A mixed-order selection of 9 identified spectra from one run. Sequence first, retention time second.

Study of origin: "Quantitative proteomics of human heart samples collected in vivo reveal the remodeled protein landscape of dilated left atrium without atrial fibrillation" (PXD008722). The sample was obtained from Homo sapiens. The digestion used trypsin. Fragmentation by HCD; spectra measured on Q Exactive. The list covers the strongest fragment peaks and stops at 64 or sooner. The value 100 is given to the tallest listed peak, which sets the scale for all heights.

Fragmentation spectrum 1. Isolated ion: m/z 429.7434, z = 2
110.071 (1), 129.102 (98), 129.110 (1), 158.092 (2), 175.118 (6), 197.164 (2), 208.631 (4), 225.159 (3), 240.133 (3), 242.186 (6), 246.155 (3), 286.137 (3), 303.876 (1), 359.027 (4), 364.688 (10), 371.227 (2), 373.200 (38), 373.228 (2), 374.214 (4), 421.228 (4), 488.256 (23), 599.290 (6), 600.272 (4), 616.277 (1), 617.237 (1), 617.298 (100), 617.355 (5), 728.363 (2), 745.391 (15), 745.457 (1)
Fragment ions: {"175.118": "y1+", "246.155": "y2+", "374.214": "y3+", "488.256": "y4+", "617.298": "y5+", "745.391": "y6+", "373.200": "y6++", "242.186": "b2+", "371.227": "b3+", "158.092": "y1-NH3+", "599.290": "y5-H2O+", "600.272": "y5-NH3+", "728.363": "y6-NH3+", "364.688": "y6-NH3++", "225.159": "b2-NH3+", "421.228": "parent-NH3++"}
Putative peptide: LKENQAR - 0.99
Retention time: 0.0 min

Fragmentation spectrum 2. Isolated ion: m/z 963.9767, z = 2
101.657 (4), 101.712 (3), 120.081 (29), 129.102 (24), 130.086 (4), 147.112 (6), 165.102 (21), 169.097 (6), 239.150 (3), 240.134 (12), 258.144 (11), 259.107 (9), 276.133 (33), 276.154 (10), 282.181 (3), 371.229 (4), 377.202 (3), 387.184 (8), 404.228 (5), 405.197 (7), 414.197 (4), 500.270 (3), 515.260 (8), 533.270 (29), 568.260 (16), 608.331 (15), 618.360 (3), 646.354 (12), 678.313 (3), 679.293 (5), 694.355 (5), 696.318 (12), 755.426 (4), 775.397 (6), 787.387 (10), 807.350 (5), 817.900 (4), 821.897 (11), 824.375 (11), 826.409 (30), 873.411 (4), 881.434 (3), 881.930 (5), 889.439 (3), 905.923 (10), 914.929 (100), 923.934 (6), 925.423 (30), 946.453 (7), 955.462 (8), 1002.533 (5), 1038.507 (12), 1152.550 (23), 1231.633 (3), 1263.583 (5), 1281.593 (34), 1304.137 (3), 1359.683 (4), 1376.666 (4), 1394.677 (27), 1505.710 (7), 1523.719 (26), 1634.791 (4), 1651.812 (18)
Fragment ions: {"147.112": "y1+", "276.154": "y2+", "405.197": "y3+", "568.260": "y4+", "696.318": "y5+", "824.375": "y6+", "925.423": "y7+", "1038.507": "y8+", "1152.550": "y9+", "1281.593": "y10+", "1394.677": "y11+", "1523.719": "y12+", "276.133": "b2+", "404.228": "b3+", "533.270": "b4+", "646.354": "b5+", "775.397": "b6+", "889.439": "b7+", "1231.633": "b10+", "1359.683": "b11+", "129.102": "y1-H2O+", "130.086": "y1-NH3+", "258.144": "y2-H2O+", "387.184": "y3-H2O+", "678.313": "y5-H2O+", "679.293": "y5-NH3+", "807.350": "y6-NH3+", "1263.583": "y10-H2O+", "1376.666": "y11-H2O+", "881.434": "y14-H2O++", "259.107": "b2-NH3+", "515.260": "b4-H2O+", "618.360": "a5+", "955.462": "parent-NH3++", "371.229": "int. KEI", "500.270": "int. KEIE", "120.081": "F immonium", "881.930": "y14-H2O++ 13C"}
Putative peptide: FQKEIENLTQQYEEK - 0.99
Retention time: 37.7 min

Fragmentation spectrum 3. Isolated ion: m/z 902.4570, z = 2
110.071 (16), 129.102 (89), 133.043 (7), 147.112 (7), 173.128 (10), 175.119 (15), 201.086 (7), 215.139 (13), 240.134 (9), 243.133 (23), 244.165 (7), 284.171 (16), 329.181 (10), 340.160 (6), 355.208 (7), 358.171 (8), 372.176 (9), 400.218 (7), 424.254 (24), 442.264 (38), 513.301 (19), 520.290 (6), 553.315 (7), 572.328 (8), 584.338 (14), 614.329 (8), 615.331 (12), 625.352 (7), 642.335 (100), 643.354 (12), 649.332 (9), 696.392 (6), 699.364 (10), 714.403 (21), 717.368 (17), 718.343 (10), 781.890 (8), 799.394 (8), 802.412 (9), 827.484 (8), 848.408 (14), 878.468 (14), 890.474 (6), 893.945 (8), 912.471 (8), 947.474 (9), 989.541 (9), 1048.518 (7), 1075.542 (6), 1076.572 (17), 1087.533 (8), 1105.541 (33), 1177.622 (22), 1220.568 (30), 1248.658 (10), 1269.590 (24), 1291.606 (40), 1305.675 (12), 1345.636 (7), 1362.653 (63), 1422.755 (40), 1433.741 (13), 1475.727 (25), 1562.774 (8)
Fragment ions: {"147.112": "y1+", "284.171": "y2+", "355.208": "y3+", "717.368": "y6+", "848.408": "y7+", "947.474": "y8+", "1048.518": "y9+", "1105.541": "y10+", "1220.568": "y11+", "1291.606": "y12+", "1362.653": "y13+", "1475.727": "y14+", "802.412": "y15++", "201.086": "b2+", "329.181": "b3+", "442.264": "b4+", "513.301": "b5+", "584.338": "b6+", "699.364": "b7+", "1087.533": "b11+", "129.102": "y1-H2O+", "424.254": "b4-H2O+", "893.945": "parent-NH3++", "110.071": "H immonium"}
Putative peptide: AEKLAADGTVMNTFAHK - 0.99
Retention time: 31.7 min

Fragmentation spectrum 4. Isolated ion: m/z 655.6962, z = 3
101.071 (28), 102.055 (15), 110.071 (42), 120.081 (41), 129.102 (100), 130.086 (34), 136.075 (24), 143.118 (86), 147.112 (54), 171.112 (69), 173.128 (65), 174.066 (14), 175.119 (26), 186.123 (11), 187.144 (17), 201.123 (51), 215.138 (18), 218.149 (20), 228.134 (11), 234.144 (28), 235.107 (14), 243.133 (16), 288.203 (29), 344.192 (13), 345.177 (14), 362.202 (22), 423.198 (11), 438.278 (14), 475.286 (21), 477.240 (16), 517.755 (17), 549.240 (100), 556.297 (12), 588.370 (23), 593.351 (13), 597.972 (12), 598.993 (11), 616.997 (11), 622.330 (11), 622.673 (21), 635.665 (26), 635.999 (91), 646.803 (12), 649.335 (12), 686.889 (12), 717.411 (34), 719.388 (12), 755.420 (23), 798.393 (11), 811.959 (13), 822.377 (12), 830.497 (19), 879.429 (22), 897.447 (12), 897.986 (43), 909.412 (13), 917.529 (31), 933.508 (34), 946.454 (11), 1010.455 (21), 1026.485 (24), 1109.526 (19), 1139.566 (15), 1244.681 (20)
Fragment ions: {"147.112": "y1+", "234.144": "y2+", "362.202": "y3+", "475.286": "y4+", "588.370": "y5+", "717.411": "y6+", "830.497": "y7+", "917.529": "y8+", "1244.681": "y11+", "686.889": "y12++", "755.420": "y13++", "811.959": "y14++", "897.986": "y16++", "598.993": "y16+++", "933.508": "y17++", "622.673": "y17+++", "171.112": "b2+", "228.134": "b3+", "129.102": "y1-H2O+", "130.086": "y1-NH3+", "344.192": "y3-H2O+", "345.177": "y3-NH3+", "143.118": "a2+", "423.198": "int. GDLH", "101.071": "Q immonium", "102.055": "E immonium", "110.071": "H immonium"}
Putative peptide: VAGDLHKAQQSLELIQSK - 0.99
Retention time: 36.9 min

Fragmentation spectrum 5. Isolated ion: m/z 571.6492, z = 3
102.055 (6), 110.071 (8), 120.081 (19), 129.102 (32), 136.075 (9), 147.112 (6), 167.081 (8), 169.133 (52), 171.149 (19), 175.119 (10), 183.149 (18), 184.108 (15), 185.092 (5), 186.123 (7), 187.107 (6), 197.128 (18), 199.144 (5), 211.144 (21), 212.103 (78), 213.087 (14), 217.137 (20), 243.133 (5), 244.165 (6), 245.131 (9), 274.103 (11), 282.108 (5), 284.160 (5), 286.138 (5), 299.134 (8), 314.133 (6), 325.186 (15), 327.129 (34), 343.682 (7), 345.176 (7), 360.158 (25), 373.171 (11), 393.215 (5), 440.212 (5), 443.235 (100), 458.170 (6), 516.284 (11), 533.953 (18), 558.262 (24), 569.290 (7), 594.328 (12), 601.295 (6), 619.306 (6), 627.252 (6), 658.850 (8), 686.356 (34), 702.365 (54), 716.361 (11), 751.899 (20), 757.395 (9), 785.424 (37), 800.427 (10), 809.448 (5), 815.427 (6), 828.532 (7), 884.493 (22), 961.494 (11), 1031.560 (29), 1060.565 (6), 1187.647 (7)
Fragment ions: {"175.119": "y1+", "443.235": "y4+", "558.262": "y5+", "686.356": "y6+", "343.682": "y6++", "785.424": "y7+", "393.215": "y7++", "884.493": "y8+", "1031.560": "y9+", "516.284": "y9++", "1187.647": "y11+", "594.328": "y11++", "658.850": "y12++", "702.365": "y13++", "751.899": "y14++", "800.427": "y15++", "533.953": "y15+++", "211.144": "b2+", "183.149": "a2+", "169.133": "int. PV-CO", "171.149": "int. VV-CO", "184.108": "int. PN-CO", "185.092": "int. DP-CO", "187.107": "int. VS", "197.128": "int. PV", "199.144": "int. VV", "212.103": "int. PN", "213.087": "int. DP", "274.103": "int. SEG", "284.160": "int. PVS", "286.138": "int. EGV", "327.129": "int. DPN", "373.171": "int. VSEG", "569.290": "int. PVSEGV", "102.055": "E immonium", "120.081": "F immonium"}
Putative peptide: LPVSEGVFVVKDPNGR - 0.99
Retention time: 41.1 min

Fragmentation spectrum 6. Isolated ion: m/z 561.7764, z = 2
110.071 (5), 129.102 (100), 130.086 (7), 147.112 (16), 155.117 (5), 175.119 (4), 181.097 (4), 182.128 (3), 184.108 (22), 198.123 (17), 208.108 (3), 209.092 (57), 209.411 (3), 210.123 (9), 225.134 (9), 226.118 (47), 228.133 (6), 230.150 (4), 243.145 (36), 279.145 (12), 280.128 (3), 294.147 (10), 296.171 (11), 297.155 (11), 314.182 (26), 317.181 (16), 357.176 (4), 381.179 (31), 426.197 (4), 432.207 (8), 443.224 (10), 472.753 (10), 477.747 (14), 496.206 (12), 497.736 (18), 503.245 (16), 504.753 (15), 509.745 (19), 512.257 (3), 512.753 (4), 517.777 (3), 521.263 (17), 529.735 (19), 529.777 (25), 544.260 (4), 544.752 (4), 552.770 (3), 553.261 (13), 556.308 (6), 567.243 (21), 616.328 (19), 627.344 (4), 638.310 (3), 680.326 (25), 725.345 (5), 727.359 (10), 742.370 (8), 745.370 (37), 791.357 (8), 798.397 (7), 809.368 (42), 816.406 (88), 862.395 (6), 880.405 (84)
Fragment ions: {"147.112": "y1+", "294.147": "y2+", "381.179": "y3+", "496.206": "y4+", "567.243": "y5+", "680.326": "y6+", "809.368": "y7+", "880.405": "y8+", "504.753": "y9++", "243.145": "b2+", "314.182": "b3+", "443.224": "b4+", "556.308": "b5+", "627.344": "b6+", "742.370": "b7+", "129.102": "y1-H2O+", "130.086": "y1-NH3+", "230.150": "y2-CH4SO+", "317.181": "y3-CH4SO+", "432.207": "y4-CH4SO+", "503.245": "y5-CH4SO+", "616.328": "y6-CH4SO+", "745.370": "y7-CH4SO+", "791.357": "y7-H2O+", "816.406": "y8-CH4SO+", "862.395": "y8-H2O+", "472.753": "y9-CH4SO++", "225.134": "b2-H2O+", "226.118": "b2-NH3+", "296.171": "b3-H2O+", "297.155": "b3-NH3+", "426.197": "b4-NH3+", "725.345": "b7-NH3+", "529.777": "parent-CH4SO++", "552.770": "parent-H2O++", "553.261": "parent-NH3++"}
Putative peptide: NKAELADSM[Oxidation]K - 0.99
Retention time: 6.7 min

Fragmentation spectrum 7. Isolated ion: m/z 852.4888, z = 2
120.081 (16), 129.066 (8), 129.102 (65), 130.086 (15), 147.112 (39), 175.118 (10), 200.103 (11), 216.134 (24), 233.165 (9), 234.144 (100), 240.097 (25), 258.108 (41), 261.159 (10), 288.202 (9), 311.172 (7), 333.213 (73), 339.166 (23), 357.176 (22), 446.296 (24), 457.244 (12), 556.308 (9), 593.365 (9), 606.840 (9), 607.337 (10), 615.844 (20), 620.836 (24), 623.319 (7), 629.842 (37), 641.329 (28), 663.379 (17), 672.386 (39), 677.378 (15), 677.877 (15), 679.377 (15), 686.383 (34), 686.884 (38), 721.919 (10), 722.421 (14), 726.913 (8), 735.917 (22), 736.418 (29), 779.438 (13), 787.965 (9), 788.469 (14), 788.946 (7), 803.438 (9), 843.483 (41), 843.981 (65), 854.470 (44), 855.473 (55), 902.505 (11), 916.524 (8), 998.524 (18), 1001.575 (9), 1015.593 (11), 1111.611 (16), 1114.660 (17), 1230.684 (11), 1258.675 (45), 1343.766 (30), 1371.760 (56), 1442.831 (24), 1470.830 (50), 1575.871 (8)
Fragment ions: {"147.112": "y1+", "234.144": "y2+", "333.213": "y3+", "446.296": "y4+", "593.365": "y5+", "787.965": "y13++", "258.108": "b2+", "357.176": "b3+", "998.524": "b8+", "1111.611": "b9+", "556.308": "b9++", "1258.675": "b10+", "629.842": "b10++", "1371.760": "b11+", "686.383": "b11++", "1470.830": "b12+", "735.917": "b12++", "779.438": "b13++", "129.102": "y1-H2O+", "130.086": "y1-NH3+", "216.134": "y2-H2O+", "240.097": "b2-H2O+", "339.166": "b3-H2O+", "620.836": "b10-H2O++", "677.378": "b11-H2O++", "677.877": "b11-NH3++", "726.913": "b12-H2O++", "1230.684": "a10+", "1343.766": "a11+", "1442.831": "a12+", "843.483": "parent-H2O++", "233.165": "int. LF-CO", "261.159": "int. LF", "120.081": "F immonium", "686.884": "b11++ 13C", "736.418": "b12++ 13C", "788.469": "y13++ 13C", "843.981": "parent-H2O++ 13C"}
Putative peptide: EQVVKREELFIVSK - 0.99
Retention time: 32.7 min

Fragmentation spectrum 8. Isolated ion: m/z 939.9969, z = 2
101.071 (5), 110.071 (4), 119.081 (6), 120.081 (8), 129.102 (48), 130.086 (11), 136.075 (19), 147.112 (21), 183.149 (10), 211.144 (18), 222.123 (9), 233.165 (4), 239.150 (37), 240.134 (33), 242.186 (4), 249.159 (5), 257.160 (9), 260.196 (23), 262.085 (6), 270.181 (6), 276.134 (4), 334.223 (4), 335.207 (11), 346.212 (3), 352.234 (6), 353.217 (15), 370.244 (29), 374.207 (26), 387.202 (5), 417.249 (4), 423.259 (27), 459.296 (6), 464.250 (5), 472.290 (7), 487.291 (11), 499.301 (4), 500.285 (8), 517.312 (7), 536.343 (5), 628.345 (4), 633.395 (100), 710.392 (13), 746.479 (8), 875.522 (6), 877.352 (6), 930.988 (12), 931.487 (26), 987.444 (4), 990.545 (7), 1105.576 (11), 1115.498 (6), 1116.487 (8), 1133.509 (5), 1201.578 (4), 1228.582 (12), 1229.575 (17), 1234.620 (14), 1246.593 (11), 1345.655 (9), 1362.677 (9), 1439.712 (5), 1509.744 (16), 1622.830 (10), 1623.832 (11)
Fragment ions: {"147.112": "y1+", "260.196": "y2+", "423.259": "y3+", "536.343": "y4+", "633.395": "y5+", "746.479": "y6+", "875.522": "y7+", "990.545": "y8+", "1105.576": "y9+", "1234.620": "y10+", "1362.677": "y11+", "1509.744": "y12+", "1622.830": "y13+", "257.160": "b2+", "370.244": "b3+", "517.312": "b4+", "1133.509": "b9+", "1246.593": "b10+", "129.102": "y1-H2O+", "130.086": "y1-NH3+", "242.186": "y2-H2O+", "1345.655": "y11-NH3+", "239.150": "b2-H2O+", "240.134": "b2-NH3+", "352.234": "b3-H2O+", "353.217": "b3-NH3+", "499.301": "b4-H2O+", "500.285": "b4-NH3+", "628.345": "b5-NH3+", "987.444": "b8-NH3+", "1115.498": "b9-H2O+", "1116.487": "b9-NH3+", "1228.582": "b10-H2O+", "1229.575": "b10-NH3+", "1439.712": "b12-NH3+", "101.071": "a1+", "930.988": "parent-H2O++", "931.487": "parent-NH3++", "183.149": "int. IP-CO", "211.144": "int. IP", "276.134": "int. FQ", "374.207": "int. PLY", "487.291": "int. IPLY", "120.081": "F immonium", "136.075": "Y immonium", "1623.832": "y13+ 13C"}
Putative peptide: QKLFQEDDEIPLYLK - 0.99
Retention time: 52.1 min

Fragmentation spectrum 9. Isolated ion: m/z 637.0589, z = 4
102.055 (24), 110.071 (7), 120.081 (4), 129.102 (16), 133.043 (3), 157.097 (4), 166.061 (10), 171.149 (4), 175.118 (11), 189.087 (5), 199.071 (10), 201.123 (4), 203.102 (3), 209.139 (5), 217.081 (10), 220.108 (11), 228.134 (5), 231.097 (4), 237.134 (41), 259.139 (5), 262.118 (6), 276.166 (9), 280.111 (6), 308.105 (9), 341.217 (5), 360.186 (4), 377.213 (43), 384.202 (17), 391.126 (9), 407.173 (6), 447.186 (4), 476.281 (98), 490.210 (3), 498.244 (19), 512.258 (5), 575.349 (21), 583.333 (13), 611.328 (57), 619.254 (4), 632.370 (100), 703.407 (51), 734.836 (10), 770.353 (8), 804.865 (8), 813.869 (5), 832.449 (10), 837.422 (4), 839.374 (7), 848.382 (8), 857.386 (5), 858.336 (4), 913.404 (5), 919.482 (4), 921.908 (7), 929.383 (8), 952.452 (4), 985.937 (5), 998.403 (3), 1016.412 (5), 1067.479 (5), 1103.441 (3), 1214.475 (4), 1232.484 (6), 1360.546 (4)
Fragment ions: {"175.118": "y1+", "276.166": "y2+", "377.213": "y3+", "476.281": "y4+", "575.349": "y5+", "632.370": "y6+", "703.407": "y7+", "832.449": "y8+", "919.482": "y9+", "237.134": "b2+", "384.202": "b3+", "498.244": "b4+", "611.328": "b5+", "837.422": "b7+", "952.452": "b8+", "1067.479": "b9+", "734.836": "b13++", "770.353": "b14++", "813.869": "b15++", "857.386": "b16++", "921.908": "b17++", "985.937": "b19++", "259.139": "y2-NH3+", "360.186": "y3-NH3+", "804.865": "b15-H2O++", "848.382": "b16-H2O++", "209.139": "a2+", "583.333": "a5+", "129.102": "int. GV-CO", "157.097": "int. GV", "189.087": "int. SE-CO", "199.071": "int. SE-H2O", "201.123": "int. VT", "203.102": "int. TT", "217.081": "int. SE", "228.134": "int. NL", "262.118": "int. FN", "512.258": "int. HFNL", "102.055": "E immonium", "110.071": "H immonium", "120.081": "F immonium"}
Putative peptide: VHFNLPEDDKGSEASSEAGVVTTR - 0.99
Retention time: 35.8 min